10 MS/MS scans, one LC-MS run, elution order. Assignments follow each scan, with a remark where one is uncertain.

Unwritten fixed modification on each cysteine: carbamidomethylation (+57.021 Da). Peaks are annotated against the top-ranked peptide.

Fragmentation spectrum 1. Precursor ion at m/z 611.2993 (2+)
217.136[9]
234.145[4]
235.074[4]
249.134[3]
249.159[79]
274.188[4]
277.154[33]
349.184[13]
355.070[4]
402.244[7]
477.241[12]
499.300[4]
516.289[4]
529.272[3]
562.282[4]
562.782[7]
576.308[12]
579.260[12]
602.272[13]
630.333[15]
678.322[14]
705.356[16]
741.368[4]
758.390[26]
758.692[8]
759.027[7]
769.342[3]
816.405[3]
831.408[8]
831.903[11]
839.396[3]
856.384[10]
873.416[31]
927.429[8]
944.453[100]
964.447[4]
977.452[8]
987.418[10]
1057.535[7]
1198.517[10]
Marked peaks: 274.188 [y2 +VR] | 402.244 [y3 +Q] | 516.289 [y4 +N] | 630.333 [y5 +N] | 758.390 [y6 +Q] | 873.416 [y7 +D] | 944.453 [y8 +A] | 1057.535 [y9 +L] | 529.272 [y9^2] | 277.154 [b2 +YL] | 741.368 [y6-NH3] | 856.384 [y7-NH3] | 927.429 [y8-NH3] | 249.159 [a2]
Best candidate: YLADQNNQVR as its M+1 isotope
Estimated confidence: 90%
Lower-ranked matches: n/a
Source protein: Serine/threonine-protein phosphatase 4 regulatory subunit 1 (PPP4R1, Q8TF05) | Organism: Homo sapiens

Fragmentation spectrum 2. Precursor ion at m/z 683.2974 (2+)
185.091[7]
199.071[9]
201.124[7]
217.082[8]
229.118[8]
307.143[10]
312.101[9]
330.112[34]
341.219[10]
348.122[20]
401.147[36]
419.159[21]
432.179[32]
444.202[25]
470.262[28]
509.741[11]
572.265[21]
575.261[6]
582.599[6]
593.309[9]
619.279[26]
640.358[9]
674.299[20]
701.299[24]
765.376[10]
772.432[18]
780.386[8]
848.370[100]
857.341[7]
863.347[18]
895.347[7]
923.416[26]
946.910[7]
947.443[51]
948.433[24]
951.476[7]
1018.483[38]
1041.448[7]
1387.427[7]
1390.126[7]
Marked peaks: 307.143 [y2 +CK] | 444.202 [y3 +H] | 572.265 [y4 +Q] | 701.299 [y5 +E] | 848.370 [y6 +F] | 947.443 [y7 +V] | 1018.483 [y8 +A] | 509.741 [y8^2] | 575.261 [y9^2 +M] | 217.082 [b2 +ES] | 348.122 [b3 +M] | 419.159 [b4 +A] | 199.071 [b2-H2O] | 330.112 [b3-H2O] | 401.147 [b4-H2O] | 1041.448 [b9-H2O] | 674.299 [precursor-H2O^2]
Best candidate: ESMAVFEQHCK
Estimated confidence: 99%
Lower-ranked matches: n/a
Precursor mass error: -3.7 ppm | Source protein: Mitogen-activated protein kinase kinase kinase 7 (MAP3K7, O43318) | Organism: Homo sapiens

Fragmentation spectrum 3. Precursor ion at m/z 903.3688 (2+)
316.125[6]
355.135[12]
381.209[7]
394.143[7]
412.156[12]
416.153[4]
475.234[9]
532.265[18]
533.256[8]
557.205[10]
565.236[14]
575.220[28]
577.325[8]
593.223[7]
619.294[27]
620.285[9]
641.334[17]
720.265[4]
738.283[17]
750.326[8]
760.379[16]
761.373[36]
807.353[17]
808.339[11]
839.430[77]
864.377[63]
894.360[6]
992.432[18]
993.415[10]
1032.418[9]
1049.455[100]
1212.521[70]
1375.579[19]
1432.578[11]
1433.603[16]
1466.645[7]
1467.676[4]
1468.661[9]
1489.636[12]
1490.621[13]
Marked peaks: 475.234 [y4] | 532.265 [y5 +G] | 619.294 [y6 +S] | 750.326 [y7 +M] | 807.353 [y8 +G] | 864.377 [y9 +G] | 992.432 [y10 +Q] | 1049.455 [y11 +G] | 1212.521 [y12 +Y] | 1375.579 [y13 +Y] | 1432.578 [y14 +G] | 1489.636 [y15 +G] | 316.125 [b5] | 593.223 [b8 +GGY] | 1032.418 [y11-NH3] | 808.339 [y17-H2O^2] | 355.135 [b6-H2O] | 412.156 [b7-H2O] | 575.220 [b8-H2O] | 738.283 [b9-H2O] | 565.236 [a8] | 894.360 [precursor-NH3^2]
Best candidate: GGGGSGGYYGQGGMSGGGWR as its M+1 isotope
Estimated confidence: 90%
Lower-ranked matches: n/a
Source protein: Heterogeneous nuclear ribonucleoprotein H3 (HNRNPH3, P31942) | Organism: Homo sapiens

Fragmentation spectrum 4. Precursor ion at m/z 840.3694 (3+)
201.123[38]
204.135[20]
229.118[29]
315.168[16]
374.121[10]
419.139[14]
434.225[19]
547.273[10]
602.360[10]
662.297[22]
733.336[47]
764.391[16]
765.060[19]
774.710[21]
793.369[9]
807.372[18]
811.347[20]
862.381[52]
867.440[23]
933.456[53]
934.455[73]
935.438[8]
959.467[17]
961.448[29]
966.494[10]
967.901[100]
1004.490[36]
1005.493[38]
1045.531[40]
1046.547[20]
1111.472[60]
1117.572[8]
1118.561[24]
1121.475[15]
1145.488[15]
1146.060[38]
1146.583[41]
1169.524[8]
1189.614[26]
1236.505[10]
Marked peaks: 204.135 [y2 +GK] | 547.273 [y5 +DVE] | 662.297 [y6 +D] | 733.336 [y7 +A] | 862.381 [y8 +E] | 961.448 [y9 +V] | 1121.475 [y10 +C] | 1236.505 [y11 +D] | 1145.488 [y20^2] | 229.118 [b2 +VE] | 315.168 [y3-H2O] | 201.123 [a2]
Best candidate: VEYASKVDENFDCVEADDVEGK as its M+1 isotope
Estimated confidence: 80%
Lower-ranked matches: VEYASKVDEN[+0.9840]FDCVEADDVEGK (confidence 10%)
Source protein: Histone acetyltransferase type B catalytic subunit (HAT1, O14929) | Organism: Homo sapiens

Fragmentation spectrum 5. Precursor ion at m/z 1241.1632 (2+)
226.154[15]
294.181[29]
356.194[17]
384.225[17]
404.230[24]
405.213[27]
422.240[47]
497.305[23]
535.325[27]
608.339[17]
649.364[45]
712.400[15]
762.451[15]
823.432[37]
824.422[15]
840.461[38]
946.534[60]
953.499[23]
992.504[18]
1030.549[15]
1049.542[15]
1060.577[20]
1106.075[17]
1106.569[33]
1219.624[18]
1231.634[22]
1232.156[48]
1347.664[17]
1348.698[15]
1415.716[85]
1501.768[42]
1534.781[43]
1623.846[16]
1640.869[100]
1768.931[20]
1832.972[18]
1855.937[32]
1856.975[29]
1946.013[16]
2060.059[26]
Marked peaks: 294.181 [y2 +FK] | 422.240 [y3 +Q] | 535.325 [y4 +I] | 649.364 [y5 +N] | 762.451 [y6 +L] | 946.534 [y8 +PS] | 1060.577 [y9 +N] | 1415.716 [y12 +PEE] | 1640.869 [y14 +PK] | 1768.931 [y16 +GA] | 1855.937 [y17 +S] | 992.504 [y18^2 +Q] | 1106.075 [y20^2 +NL] | 384.225 [b4] | 497.305 [b5 +L] | 712.400 [b7 +QS] | 840.461 [b9 +GA] | 1534.781 [b15] | 1946.013 [b19] | 404.230 [y3-H2O] | 405.213 [y3-NH3] | 1623.846 [y14-NH3] | 608.339 [b6-NH3] | 823.432 [b9-NH3] | 1231.634 [precursor-H2O^2] | 1232.156 [precursor-NH3^2] | 226.154 [internal PK] | 356.194 [internal NLQ] | 1106.569 [y20^2 isotope]
Best candidate: GLVNLQSGAPKPEENPSLNIQFK as its M+1 isotope
Estimated confidence: 90%
Lower-ranked matches: n/a
Source protein: AP-3 complex subunit mu-1 (AP3M1, Q9Y2T2) | Organism: Homo sapiens

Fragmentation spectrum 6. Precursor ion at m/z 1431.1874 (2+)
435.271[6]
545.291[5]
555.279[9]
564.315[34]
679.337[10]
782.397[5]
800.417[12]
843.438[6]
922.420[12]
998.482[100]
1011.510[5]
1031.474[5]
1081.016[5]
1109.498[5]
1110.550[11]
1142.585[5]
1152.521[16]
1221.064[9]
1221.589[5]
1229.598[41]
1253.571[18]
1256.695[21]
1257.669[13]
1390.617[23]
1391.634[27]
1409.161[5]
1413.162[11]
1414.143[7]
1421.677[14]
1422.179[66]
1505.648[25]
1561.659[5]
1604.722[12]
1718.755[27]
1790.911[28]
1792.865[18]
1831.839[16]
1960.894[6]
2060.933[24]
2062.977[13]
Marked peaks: 435.271 [y3 +LFR] | 564.315 [y4 +E] | 679.337 [y5 +D] | 922.420 [y7 +NE] | 1152.521 [y9 +TE] | 1253.571 [y10 +T] | 1390.617 [y11 +H] | 1505.648 [y12 +D] | 1604.722 [y13 +V] | 1718.755 [y14 +N] | 1831.839 [y15 +L] | 2060.933 [y17 +TQ] | 1229.598 [y21^2] | 800.417 [b8] | 1142.585 [b11 +TQL] | 1221.064 [y21-NH3^2] | 555.279 [b6-H2O] | 782.397 [b8-H2O] | 1011.510 [b10-H2O] | 1792.865 [b17-NH3] | 1421.677 [precursor-H2O^2] | 1422.179 [precursor-NH3^2]
Best candidate: STVDGLQVTQLNVDHTTENEDELFR as its M+1 isotope
Estimated confidence: 90%
Lower-ranked matches: n/a
Source protein: TGF-beta-activated kinase 1 and MAP3K7-binding protein 1 (TAB1, Q15750) | Organism: Homo sapiens

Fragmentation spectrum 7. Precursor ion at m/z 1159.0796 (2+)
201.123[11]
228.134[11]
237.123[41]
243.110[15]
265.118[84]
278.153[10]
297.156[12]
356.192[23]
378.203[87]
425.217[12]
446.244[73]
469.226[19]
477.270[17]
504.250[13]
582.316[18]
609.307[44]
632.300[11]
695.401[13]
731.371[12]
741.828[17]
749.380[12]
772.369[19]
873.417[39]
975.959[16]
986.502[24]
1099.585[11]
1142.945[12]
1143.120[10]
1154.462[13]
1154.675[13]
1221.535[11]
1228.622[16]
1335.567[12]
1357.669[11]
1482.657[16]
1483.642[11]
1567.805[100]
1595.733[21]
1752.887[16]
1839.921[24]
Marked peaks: 278.153 [y2 +MK] | 446.244 [y4 +PA] | 609.307 [y5 +Y] | 772.369 [y6 +Y] | 873.417 [y7 +T] | 986.502 [y8 +I] | 1099.585 [y9 +I] | 1228.622 [y10 +E] | 1357.669 [y11 +E] | 1567.805 [y13 +PL] | 1752.887 [y15 +GQ] | 1839.921 [y16 +S] | 265.118 [b2 +TY] | 378.203 [b3 +L] | 477.270 [b4 +V] | 749.380 [b7 +SGQ] | 731.371 [b7-H2O] | 237.123 [a2] | 469.226 [internal PLEE] | 582.316 [internal PLEEI] | 695.401 [internal PLEEII]
Best candidate: TYLVSGQPLEEIITYYPAMK as its M+1 isotope
Estimated confidence: 90%
Lower-ranked matches: n/a
Source protein: Prostaglandin E synthase 2 (PTGES2, Q9H7Z7) | Organism: Homo sapiens

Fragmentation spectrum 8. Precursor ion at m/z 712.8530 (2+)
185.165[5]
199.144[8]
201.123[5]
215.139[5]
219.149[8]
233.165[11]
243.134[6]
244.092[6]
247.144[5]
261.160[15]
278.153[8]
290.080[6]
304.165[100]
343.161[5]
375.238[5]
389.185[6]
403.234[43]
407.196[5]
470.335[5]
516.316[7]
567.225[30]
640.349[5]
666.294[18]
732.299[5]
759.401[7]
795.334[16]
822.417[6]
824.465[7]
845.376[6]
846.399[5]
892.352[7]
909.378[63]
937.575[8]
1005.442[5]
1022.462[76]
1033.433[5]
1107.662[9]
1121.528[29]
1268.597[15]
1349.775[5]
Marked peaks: 278.153 [y2 +MK] | 407.196 [y3 +E] | 567.225 [y4 +C] | 666.294 [y5 +V] | 795.334 [y6 +E] | 909.378 [y7 +N] | 1022.462 [y8 +I] | 1121.528 [y9 +V] | 1268.597 [y10 +F] | 304.165 [b2 +[+43.0058]-LF] | 403.234 [b3 +V] | 516.316 [b4 +I] | 759.401 [b6 +NE] | 389.185 [y3-H2O] | 892.352 [y7-NH3] | 1005.442 [y8-NH3] | 375.238 [a3] | 219.149 [internal FV-CO] | 244.092 [internal NE] | 247.144 [internal FV] | 290.080 [internal CE] | 343.161 [internal NEV]
Best candidate: [+43.0058]-LFVINEVCEMK
Estimated confidence: 99%
Lower-ranked matches: n/a
Precursor mass error: +5.3 ppm | Source protein: Ribosome biogenesis protein BRX1 homolog (BRIX1, Q8TDN6) | Organism: Homo sapiens

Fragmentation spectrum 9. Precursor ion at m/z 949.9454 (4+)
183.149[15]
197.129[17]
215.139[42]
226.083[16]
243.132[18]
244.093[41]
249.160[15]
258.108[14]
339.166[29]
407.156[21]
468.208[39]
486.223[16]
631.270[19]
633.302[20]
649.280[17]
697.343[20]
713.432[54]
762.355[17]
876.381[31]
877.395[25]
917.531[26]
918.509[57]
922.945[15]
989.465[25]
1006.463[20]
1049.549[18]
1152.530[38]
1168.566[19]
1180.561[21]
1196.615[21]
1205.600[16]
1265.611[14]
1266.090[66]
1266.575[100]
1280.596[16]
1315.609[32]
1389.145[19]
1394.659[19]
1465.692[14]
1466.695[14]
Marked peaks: 633.302 [y5] | 876.381 [y7 +NE] | 989.465 [y8 +I] | 1152.530 [y9 +Y] | 1394.659 [y11 +EL] | 1465.692 [y12 +A] | 922.945 [y15^2 +HEL] | 1315.609 [y22^2] | 877.395 [y22^3] | 1389.145 [y23^2 +F] | 243.132 [b2 +EL] | 486.223 [b4 +NE] | 649.280 [b5 +Y] | 762.355 [b6 +L] | 1265.611 [b10] | 1266.090 [b21^2] | 339.166 [b3-H2O] | 468.208 [b4-H2O] | 631.270 [b5-H2O] | 215.139 [a2] | 226.083 [internal NE-H2O] | 244.093 [internal NE] | 258.108 [internal EQ] | 407.156 [internal NEY] | 1466.695 [y12 isotope]
Best candidate: ELNEYLEQFVGDQEAWHELAELYINEHDYAK as its M+1 isotope
Estimated confidence: 85%
Lower-ranked matches: n/a
Source protein: ER membrane protein complex subunit 2 (EMC2, Q15006) | Organism: Homo sapiens

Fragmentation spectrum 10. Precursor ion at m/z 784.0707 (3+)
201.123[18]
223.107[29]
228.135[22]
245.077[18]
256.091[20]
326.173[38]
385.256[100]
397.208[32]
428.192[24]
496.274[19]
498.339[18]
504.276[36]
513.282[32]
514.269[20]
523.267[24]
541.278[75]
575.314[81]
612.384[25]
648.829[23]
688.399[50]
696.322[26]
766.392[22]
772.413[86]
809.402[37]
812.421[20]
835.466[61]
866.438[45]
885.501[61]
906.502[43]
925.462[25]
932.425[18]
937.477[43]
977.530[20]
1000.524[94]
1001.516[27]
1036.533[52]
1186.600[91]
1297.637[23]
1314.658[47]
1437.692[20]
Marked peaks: 385.256 [y3 +PLR] | 498.339 [y4 +L] | 612.384 [y5 +N] | 772.413 [y6 +C] | 885.501 [y7 +I] | 1000.524 [y8 +D] | 1186.600 [y9 +W] | 1314.658 [y10 +Q] | 428.192 [b4] | 541.278 [b5 +L] | 866.438 [b8 +PID] | 937.477 [b9 +A] | 1036.533 [b10 +V] | 1297.637 [y10-NH3] | 648.829 [y10-H2O^2] | 523.267 [b5-H2O] | 513.282 [a5] | 228.135 [internal VQ] | 326.173 [internal PID] | 397.208 [internal PIDA] | 496.274 [internal PIDAV]
Best candidate: PSWGLPIDAVQWDICNLPLR
Estimated confidence: 99%
Lower-ranked matches: n/a
Precursor mass error: -1.6 ppm | Source protein: tRNA (guanine(6)-N(2))-methyltransferase THUMP3 (THUMPD3, Q9BV44) | Organism: Homo sapiens

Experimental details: The sample was taken from Homo sapiens. Conditions of this sample: material: cell lysate tryptic digest; method: 1D RP UHPLC-MS/MS, 240 min gradient. Proteolysis: trypsin. Acquired with HCD fragmentation.